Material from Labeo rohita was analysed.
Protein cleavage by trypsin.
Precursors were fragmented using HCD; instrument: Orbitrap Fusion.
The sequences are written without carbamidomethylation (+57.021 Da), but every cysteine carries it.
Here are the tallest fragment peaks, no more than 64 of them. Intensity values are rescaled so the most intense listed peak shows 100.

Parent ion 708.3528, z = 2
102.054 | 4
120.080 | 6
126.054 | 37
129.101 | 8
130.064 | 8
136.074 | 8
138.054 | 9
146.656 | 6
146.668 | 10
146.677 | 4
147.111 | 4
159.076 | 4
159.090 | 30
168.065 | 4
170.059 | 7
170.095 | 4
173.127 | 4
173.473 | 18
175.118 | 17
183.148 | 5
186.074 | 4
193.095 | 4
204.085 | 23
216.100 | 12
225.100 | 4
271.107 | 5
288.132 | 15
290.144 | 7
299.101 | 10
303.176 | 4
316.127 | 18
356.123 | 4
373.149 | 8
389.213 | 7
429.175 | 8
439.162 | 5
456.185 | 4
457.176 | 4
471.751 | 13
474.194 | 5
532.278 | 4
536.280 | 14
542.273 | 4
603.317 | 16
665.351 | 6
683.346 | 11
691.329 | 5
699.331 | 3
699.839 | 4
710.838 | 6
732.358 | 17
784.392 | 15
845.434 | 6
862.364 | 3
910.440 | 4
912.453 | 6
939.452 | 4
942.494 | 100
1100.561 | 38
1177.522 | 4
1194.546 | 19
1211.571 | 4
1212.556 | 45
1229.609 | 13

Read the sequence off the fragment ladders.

Precursor at m/z 708.3528 and 2+, hence neutral mass 1414.691 Da.

The y series is read from the C-terminus and starts from water plus a proton (19.018):
y1 175.118: +156.100 = R
y2 303.176: +128.058 = Q
y4 532.278: +229.102 = a gap (could be Q + T, in either order)
y5 603.317: +71.039 = A
y6 732.358: +129.041 = E
y7 845.434: +113.076 = L/I
y8 942.494: +97.060 = P
y10 1100.561: +158.067 = a gap (could be A + S, or G + T, in either order)
y11 1229.609: +129.048 = E
Mass difference, last y ion to MH+: 186.09 = W

b-ion ladder, read starting at the N-terminus, from a single proton (1.007):
b2 316.127: +315.120 = a gap (could be E + W, in either order)
b3 373.149: +57.022 = G
b4 474.194: +101.045 = T

Putting the steps together: WEGTPLEA<229.102>QR. This is not a full sequence. Mass does not tell L from I, so L stands for either.

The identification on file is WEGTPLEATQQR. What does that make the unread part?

229.102 Da is TQ, whose residues add up to 229.106.
Its calculated mass is 1414.684 Da, and the precursor gives 1414.691.

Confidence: almost certain
Peak labels: imm(E) 102.05, int. GT 159.08, imm(W) 159.09, y_1 175.12, a_2 288.13, y_2 303.18, b_2 316.13, b_3 373.15, b_4-18 456.19, y_8^2 471.75, b_4 474.19, y_4 532.28, y_10-17^2 542.27, y_5 603.32, parent-18^2 699.33, parent-17^2 699.84, y_6 732.36, y_7 845.43, y_8 942.49, y_10 1100.56, y_11 1229.61